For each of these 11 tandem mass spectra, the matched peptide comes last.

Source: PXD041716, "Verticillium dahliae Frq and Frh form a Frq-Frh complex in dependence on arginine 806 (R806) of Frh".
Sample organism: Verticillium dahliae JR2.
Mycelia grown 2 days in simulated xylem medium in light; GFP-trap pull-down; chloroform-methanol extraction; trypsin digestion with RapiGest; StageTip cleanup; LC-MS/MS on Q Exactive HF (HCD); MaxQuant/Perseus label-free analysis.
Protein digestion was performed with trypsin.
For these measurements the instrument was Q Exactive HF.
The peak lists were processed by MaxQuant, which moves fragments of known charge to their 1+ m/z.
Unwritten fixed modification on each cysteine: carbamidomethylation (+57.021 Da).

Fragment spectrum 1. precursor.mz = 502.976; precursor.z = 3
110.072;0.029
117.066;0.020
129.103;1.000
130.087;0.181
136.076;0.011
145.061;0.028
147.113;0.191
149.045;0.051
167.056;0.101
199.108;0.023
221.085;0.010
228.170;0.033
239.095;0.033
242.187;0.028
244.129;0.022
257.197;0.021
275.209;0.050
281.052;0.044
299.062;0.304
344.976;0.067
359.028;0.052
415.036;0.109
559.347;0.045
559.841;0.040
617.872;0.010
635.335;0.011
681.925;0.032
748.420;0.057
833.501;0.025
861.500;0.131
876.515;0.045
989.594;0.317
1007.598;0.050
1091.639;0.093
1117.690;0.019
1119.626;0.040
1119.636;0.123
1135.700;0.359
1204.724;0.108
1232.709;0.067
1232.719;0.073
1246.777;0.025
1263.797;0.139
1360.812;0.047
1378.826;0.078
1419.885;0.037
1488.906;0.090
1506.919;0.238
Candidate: SGVKPFRSFLLKK
Certainty: 0.99
Bond coverage: 7 of 12; Residues whose order the peaks leave open: P5-L10
Assigned peaks: 129.103 -> y1-H2O; 1135.700 -> y9; 1506.919 -> precursor; 147.113 -> y1; 130.087 -> y1-NH3; 1263.797 -> y10; 1204.724 -> a11; 1091.639 -> a10; 1232.719 -> b11; 748.420 -> internal PFRSFL; 275.209 -> y2; 1360.812 -> b12; 559.347 -> y9-H2O++; 1119.626 -> b10; 559.841 -> y9-NH3++; 1419.885 -> y12; 145.061 -> b2; 1246.777 -> y10-NH3; 244.129 -> b3; 257.197 -> y2-H2O; 117.066 -> a2; 1117.690 -> y9-H2O; 635.335 -> internal PFRSF

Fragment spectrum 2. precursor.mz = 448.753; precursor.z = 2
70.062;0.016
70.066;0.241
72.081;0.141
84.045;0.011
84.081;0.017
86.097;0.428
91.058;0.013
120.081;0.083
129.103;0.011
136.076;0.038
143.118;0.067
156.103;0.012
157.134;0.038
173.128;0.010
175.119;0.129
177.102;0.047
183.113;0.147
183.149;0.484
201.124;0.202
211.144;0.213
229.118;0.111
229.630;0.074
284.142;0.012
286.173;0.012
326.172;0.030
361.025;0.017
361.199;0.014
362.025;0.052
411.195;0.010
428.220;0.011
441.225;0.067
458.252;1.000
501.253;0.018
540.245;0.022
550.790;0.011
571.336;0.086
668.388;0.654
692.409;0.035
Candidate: LDPLPWR
Certainty: 0.99
Bond coverage: 5 of 6; Residues whose order the peaks leave open: L1-D2
Assigned peaks: 458.252 -> y3; 668.388 -> y5; 183.149 -> internal PL-CO; 86.097 -> L/I immonium; 70.066 -> P immonium; 211.144 -> internal PL; 201.124 -> a2; 175.119 -> y1; 229.118 -> b2; 571.336 -> y4; 441.225 -> y3-NH3; 326.172 -> b3; 361.199 -> y2; 284.142 -> internal PW; 286.173 -> y4++

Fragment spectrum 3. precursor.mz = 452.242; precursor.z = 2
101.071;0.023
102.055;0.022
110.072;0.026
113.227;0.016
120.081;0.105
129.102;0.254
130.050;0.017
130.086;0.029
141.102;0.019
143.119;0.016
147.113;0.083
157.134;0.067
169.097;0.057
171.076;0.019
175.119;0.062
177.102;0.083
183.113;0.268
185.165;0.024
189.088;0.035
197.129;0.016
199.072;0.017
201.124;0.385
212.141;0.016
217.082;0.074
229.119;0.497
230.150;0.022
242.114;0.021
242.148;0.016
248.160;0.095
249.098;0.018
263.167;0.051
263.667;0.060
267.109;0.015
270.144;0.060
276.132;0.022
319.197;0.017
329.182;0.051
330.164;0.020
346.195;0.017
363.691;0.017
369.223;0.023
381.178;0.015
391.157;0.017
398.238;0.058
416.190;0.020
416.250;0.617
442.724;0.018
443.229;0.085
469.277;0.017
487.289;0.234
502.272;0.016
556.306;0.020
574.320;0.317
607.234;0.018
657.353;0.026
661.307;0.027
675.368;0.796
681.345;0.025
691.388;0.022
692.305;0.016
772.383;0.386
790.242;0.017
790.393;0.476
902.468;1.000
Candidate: LDTSAPATK
Certainty: 0.99
Bond coverage: 8 of 8; Residues whose order the peaks leave open: none
Assigned peaks: 675.368 -> y7; 416.250 -> y4; 229.119 -> b2; 790.393 -> y8; 772.383 -> y8-H2O; 201.124 -> a2; 574.320 -> y6; 129.102 -> y1-H2O; 487.289 -> y5; 248.160 -> y2; 147.113 -> y1; 217.082 -> internal DT; 270.144 -> internal PAT; 398.238 -> y4-H2O; 169.097 -> internal AP; 329.182 -> y7-H2O++; 189.088 -> internal TS; 130.086 -> y1-NH3; 657.353 -> y7-H2O; 230.150 -> y2-H2O; 556.306 -> y6-H2O; 330.164 -> b3; 141.102 -> internal AP-CO; 171.076 -> internal TS-H2O; 469.277 -> y5-H2O; 319.197 -> y3; 199.072 -> internal DT-H2O

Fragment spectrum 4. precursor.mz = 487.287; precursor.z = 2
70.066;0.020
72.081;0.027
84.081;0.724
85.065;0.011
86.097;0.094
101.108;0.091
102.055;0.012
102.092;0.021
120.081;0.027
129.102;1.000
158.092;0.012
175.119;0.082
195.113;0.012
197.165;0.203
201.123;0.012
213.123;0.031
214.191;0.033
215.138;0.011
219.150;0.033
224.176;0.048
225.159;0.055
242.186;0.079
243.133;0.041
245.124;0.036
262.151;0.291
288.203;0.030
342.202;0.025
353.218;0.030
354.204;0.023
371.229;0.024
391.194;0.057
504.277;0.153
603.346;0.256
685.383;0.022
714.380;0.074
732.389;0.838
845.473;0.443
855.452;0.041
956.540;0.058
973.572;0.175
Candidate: KIEVLESR
Certainty: 0.99
Bond coverage: 7 of 7; Residues whose order the peaks leave open: none
Assigned peaks: 732.389 -> y6; 84.081 -> K-NH3 immonium; 845.473 -> y7; 262.151 -> y2; 603.346 -> y5; 973.572 -> precursor; 504.277 -> y4; 86.097 -> L/I immonium; 101.108 -> a1; 175.119 -> y1; 242.186 -> b2; 714.380 -> y6-H2O; 391.194 -> y3; 225.159 -> b2-NH3; 224.176 -> b2-H2O; 243.133 -> internal IE; 245.124 -> y2-NH3; 214.191 -> a2; 353.218 -> b3-H2O; 72.081 -> V immonium; 342.202 -> internal IEV; 371.229 -> b3; 354.204 -> b3-NH3; 158.092 -> y1-NH3; 102.055 -> E immonium; 215.138 -> internal IE-CO

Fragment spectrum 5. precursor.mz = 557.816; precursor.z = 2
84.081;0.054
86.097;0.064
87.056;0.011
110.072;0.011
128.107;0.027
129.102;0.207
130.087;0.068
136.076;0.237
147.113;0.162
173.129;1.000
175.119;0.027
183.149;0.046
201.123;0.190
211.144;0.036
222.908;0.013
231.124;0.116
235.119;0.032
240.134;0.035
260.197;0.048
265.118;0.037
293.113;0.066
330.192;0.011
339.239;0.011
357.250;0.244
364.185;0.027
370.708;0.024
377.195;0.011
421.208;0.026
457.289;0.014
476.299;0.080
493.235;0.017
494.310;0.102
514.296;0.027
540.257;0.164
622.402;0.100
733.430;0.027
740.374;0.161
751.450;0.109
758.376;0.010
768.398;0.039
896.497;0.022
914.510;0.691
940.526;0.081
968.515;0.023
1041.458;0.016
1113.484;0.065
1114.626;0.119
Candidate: SIYEKHPLK
Certainty: 0.99
Bond coverage: 8 of 8; Residues whose order the peaks leave open: none
Assigned peaks: 173.129 -> a2; 914.510 -> y7; 357.250 -> y3; 136.076 -> Y immonium; 129.102 -> y1-H2O; 201.123 -> b2; 147.113 -> y1; 740.374 -> b6-H2O; 1114.626 -> precursor; 751.450 -> y6; 494.310 -> y4; 622.402 -> y5; 940.526 -> a8; 476.299 -> y4-H2O; 130.087 -> y1-NH3; 293.113 -> internal YE; 86.097 -> L/I immonium; 84.081 -> K-NH3 immonium; 260.197 -> y2; 183.149 -> internal PL-CO; 265.118 -> internal YE-CO; 211.144 -> internal PL; 235.119 -> internal HP; 733.430 -> y6-H2O; 364.185 -> b3; 514.296 -> y8++; 421.208 -> internal YEK; 968.515 -> b8; 896.497 -> y7-H2O; 493.235 -> b4; 110.072 -> H immonium; 339.239 -> y3-H2O; 758.376 -> b6

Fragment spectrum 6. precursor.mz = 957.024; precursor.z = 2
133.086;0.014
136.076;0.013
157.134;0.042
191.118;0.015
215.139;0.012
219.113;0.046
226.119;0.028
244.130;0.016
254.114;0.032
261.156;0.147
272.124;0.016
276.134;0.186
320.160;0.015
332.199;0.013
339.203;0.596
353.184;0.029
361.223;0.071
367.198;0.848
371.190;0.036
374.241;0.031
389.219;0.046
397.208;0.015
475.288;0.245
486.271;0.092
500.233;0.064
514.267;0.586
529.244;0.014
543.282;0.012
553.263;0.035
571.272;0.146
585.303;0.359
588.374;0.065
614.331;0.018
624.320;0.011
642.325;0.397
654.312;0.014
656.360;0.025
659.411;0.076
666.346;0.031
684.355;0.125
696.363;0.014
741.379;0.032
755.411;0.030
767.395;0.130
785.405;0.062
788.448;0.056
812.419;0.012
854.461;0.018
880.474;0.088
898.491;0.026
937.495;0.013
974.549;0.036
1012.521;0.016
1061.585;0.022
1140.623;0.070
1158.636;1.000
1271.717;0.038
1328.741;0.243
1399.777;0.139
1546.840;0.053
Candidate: (-17.03)-QAAIFAGLPSSVEAITINK
Certainty: 0.99
Bond coverage: 14 of 18; Residues whose order the peaks leave open: Q1-A3, S11-V12, N18-K19
Assigned peaks: 1158.636 -> y11; 367.198 -> b4; 339.203 -> a4; 514.267 -> b5; 642.325 -> b7; 585.303 -> b6; 475.288 -> y4; 1328.741 -> y13; 276.134 -> internal FAG; 261.156 -> y2; 571.272 -> internal PSSVEA; 1399.777 -> y14; 486.271 -> a5; 659.411 -> y6; 1140.623 -> y11-H2O; 588.374 -> y5; 500.233 -> internal PSSVE; 788.448 -> y7; 1546.840 -> y15; 219.113 -> internal FA; 389.219 -> internal IFAG; 1271.717 -> y12; 371.190 -> internal PSSV; 974.549 -> y9; 254.114 -> b3; 374.241 -> y3; 755.411 -> b8; 226.119 -> a3; 656.360 -> y13-NH3++; 1061.585 -> y10; 614.331 -> a7; 244.130 -> y2-NH3; 272.124 -> internal PSS; 191.118 -> internal FA-CO; 332.199 -> internal AIF; 215.139 -> internal IT; 624.320 -> b7-H2O

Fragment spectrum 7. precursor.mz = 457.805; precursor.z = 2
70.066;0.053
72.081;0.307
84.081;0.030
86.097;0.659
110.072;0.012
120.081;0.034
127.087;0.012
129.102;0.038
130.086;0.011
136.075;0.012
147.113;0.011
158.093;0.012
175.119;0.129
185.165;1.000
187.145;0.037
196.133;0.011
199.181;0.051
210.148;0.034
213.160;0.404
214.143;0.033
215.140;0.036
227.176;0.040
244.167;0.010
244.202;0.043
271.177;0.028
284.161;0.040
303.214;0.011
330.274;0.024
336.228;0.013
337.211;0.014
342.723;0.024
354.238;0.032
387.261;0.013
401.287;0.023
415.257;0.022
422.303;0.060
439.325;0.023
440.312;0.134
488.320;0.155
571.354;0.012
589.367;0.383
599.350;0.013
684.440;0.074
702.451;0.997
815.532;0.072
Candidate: VILTSLIR
Certainty: 0.99
Bond coverage: 6 of 7; Residues whose order the peaks leave open: none
Assigned peaks: 185.165 -> a2; 702.451 -> y6; 86.097 -> L/I immonium; 213.160 -> b2; 589.367 -> y5; 72.081 -> V immonium; 488.320 -> y4; 175.119 -> y1; 684.440 -> y6-H2O; 815.532 -> y7; 199.181 -> internal IL-CO; 227.176 -> internal IL; 187.145 -> internal LT-CO; 215.140 -> internal LT; 271.177 -> y2-NH3; 342.723 -> y6-H2O++; 401.287 -> y3; 415.257 -> internal ILTS; 571.354 -> y5-H2O; 158.093 -> y1-NH3

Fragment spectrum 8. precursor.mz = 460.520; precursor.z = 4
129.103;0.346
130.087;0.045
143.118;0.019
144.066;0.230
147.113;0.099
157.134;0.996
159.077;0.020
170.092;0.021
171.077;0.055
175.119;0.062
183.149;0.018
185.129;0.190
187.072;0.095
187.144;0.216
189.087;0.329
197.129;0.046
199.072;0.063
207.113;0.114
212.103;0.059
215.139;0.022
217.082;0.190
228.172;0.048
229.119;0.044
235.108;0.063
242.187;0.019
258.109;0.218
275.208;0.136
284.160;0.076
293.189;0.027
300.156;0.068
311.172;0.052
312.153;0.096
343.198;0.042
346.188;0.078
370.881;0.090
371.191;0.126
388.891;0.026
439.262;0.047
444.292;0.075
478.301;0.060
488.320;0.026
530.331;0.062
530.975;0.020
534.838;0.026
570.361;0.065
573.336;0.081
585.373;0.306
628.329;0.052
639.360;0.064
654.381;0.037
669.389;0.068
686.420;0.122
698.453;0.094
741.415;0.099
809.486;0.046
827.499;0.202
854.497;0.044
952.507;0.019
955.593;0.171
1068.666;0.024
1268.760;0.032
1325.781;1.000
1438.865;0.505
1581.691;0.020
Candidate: AIDTIGEALKELPNVKK
Certainty: 0.99
Bond coverage: 14 of 16; Residues whose order the peaks leave open: A1-I2, N14-V15
Assigned peaks: 1325.781 -> y12; 157.134 -> a2; 1438.865 -> y13; 129.103 -> y1-H2O; 189.087 -> internal DT-CO; 585.373 -> y5; 258.109 -> internal GEA; 187.144 -> internal TI-CO; 827.499 -> y7; 217.082 -> internal DT; 185.129 -> b2; 955.593 -> y8; 275.208 -> y2; 371.191 -> internal IGEA; 147.113 -> y1; 187.072 -> internal GE; 698.453 -> y6; 300.156 -> b3; 570.361 -> y10++; 199.072 -> internal DT-H2O; 478.301 -> y8++; 212.103 -> internal PN; 311.172 -> internal PNV; 228.172 -> internal VK; 197.129 -> internal TI-H2O; 809.486 -> y7-H2O; 130.087 -> y1-NH3; 229.119 -> internal ID; 1268.760 -> y11; 293.189 -> y5++; 534.838 -> y9++; 488.320 -> y4; 215.139 -> internal TI; 159.077 -> internal GE-CO; 242.187 -> internal LK

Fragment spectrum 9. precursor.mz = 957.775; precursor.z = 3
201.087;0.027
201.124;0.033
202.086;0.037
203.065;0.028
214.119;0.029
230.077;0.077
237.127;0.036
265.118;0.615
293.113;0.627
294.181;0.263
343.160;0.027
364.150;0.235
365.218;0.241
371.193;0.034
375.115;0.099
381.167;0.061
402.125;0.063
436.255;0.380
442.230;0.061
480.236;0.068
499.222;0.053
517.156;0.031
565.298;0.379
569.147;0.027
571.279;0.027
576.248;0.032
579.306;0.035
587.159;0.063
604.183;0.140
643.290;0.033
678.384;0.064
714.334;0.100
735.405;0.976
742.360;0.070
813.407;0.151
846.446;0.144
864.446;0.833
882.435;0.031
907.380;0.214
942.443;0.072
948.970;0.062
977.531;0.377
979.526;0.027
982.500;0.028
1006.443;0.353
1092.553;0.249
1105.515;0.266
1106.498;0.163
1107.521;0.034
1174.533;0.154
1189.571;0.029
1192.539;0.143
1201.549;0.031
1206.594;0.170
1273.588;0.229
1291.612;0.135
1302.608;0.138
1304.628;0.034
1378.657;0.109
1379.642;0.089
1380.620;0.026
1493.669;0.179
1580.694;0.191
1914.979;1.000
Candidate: YEAYGWHVVSVSDGDNDLEGIEAAFK
Certainty: 0.99
Bond coverage: 18 of 25; Residues whose order the peaks leave open: Y1-E2, Y4-H7, S12-D13, G14-D15, F25-K26
Assigned peaks: 735.405 -> y7; 864.446 -> y8; 293.113 -> b2; 265.118 -> a2; 436.255 -> y4; 565.298 -> y5; 977.531 -> y9; 1006.443 -> b8; 1105.515 -> b9; 294.181 -> y2; 1092.553 -> y10; 365.218 -> y3; 364.150 -> b3; 907.380 -> b7; 1580.694 -> y15; 1493.669 -> b13; 1206.594 -> y11; 1174.533 -> b10-H2O; 1192.539 -> b10; 1291.612 -> b11; 375.115 -> internal SDGD; 230.077 -> internal DN; 480.236 -> internal GWHV; 678.384 -> y6; 402.125 -> internal DGDN; 381.167 -> internal GWH; 371.193 -> internal GIEA; 1189.571 -> y11-NH3; 203.065 -> internal SD; 201.087 -> internal EA; 343.160 -> internal NDL

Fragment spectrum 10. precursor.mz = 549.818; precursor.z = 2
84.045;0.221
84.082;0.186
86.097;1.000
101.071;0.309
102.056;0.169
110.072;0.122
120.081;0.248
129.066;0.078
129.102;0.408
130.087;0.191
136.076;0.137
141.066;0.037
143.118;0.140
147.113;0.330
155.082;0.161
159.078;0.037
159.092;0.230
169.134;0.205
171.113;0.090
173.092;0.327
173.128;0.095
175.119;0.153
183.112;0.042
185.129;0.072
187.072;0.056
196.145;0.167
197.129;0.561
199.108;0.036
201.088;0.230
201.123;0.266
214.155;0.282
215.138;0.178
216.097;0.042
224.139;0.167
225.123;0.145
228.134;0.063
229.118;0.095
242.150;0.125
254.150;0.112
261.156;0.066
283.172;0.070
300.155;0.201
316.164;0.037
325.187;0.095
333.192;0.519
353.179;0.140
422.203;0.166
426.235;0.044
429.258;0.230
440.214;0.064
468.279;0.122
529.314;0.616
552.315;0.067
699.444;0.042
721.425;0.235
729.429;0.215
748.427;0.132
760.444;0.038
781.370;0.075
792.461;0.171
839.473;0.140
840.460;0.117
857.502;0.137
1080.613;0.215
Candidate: QLQSLPVWK
Certainty: 0.99
Bond coverage: 5 of 8; Residues whose order the peaks leave open: Q1-L2, S4-L5, P6-V7
Assigned peaks: 86.097 -> L/I immonium; 529.314 -> y4; 197.129 -> internal PV; 333.192 -> y2; 129.102 -> y1-H2O; 147.113 -> y1; 101.071 -> a1; 214.155 -> a2; 201.123 -> internal SL; 159.092 -> W immonium; 84.045 -> Q-NH3 immonium; 729.429 -> y6; 169.134 -> internal PV-CO; 130.087 -> y1-NH3; 84.082 -> K-NH3 immonium; 224.139 -> b2-H2O; 225.123 -> b2-NH3; 839.473 -> y7-H2O; 353.179 -> b3-NH3; 242.150 -> b2; 840.460 -> y7-NH3; 173.128 -> internal SL-CO; 552.315 -> b5-H2O; 440.214 -> b4-NH3; 426.235 -> internal QSLP; 183.112 -> internal SL-H2O; 216.097 -> internal QS; 316.164 -> y2-NH3

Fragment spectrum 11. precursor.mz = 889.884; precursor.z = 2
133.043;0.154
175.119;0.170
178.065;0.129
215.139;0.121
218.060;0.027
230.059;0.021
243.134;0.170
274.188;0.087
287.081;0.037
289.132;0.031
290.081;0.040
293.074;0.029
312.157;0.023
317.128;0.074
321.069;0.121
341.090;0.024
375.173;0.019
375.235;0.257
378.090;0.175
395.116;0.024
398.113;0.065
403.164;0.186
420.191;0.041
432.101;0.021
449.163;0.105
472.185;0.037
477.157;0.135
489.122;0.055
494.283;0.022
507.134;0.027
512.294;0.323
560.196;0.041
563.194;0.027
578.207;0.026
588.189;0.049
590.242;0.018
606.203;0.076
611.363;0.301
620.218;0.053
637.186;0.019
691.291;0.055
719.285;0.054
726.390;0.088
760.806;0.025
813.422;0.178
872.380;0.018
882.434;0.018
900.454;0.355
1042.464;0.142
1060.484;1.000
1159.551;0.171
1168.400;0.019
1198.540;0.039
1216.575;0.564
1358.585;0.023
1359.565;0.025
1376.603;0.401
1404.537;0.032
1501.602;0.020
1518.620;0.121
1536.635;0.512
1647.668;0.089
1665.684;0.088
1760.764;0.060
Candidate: IECCGVCSSDVHTVR
Certainty: 0.99
Bond coverage: 14 of 14; Residues whose order the peaks leave open: none
Assigned peaks: 1060.484 -> y9; 1216.575 -> y11; 1536.635 -> y13; 1376.603 -> y12; 900.454 -> y8; 512.294 -> y4; 611.363 -> y5; 375.235 -> y3; 403.164 -> b3; 813.422 -> y7; 378.090 -> internal CCG; 1159.551 -> y10; 243.134 -> b2; 175.119 -> y1; 133.043 -> C(cam) immonium; 477.157 -> internal CCGV; 215.139 -> a2; 321.069 -> internal CC; 1518.620 -> y13-H2O; 1647.668 -> y14-H2O; 726.390 -> y6; 1665.684 -> y14; 274.188 -> y2; 317.128 -> internal CGV; 691.291 -> a6; 719.285 -> b6; 620.218 -> b5; 290.081 -> internal EC; 1404.537 -> b12; 293.074 -> internal CC-CO; 563.194 -> b4; 507.134 -> internal ECCG; 218.060 -> internal CG; 1358.585 -> y12-H2O; 494.283 -> y4-H2O; 375.173 -> a3; 1168.400 -> b10